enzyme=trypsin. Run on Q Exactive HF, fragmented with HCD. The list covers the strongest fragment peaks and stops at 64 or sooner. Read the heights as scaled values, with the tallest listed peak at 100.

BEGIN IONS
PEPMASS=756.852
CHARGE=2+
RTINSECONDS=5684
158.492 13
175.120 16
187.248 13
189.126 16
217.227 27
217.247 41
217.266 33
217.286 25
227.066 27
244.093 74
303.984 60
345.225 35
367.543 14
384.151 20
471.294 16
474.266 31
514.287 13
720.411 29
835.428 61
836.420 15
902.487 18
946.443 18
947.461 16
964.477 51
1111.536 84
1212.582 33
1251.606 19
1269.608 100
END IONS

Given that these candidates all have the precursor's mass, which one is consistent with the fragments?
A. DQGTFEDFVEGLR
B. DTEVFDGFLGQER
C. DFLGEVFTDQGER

It's A: DQGTFEDFVEGLR. b and y ion matches: 10 for A, 1 for B and 1 for C.

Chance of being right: 99%
Ions assigned: 175.120: y1 | 227.066: b2-17 | 244.093: b2 | 345.225: y3 | 384.151: b4-18 | 474.266: y4 | 720.411: y6 | 835.428: y7 | 947.461: y8-17 | 964.477: y8 | 1111.536: y9 | 1212.582: y10 | 1251.606: y11-18 | 1269.608: y11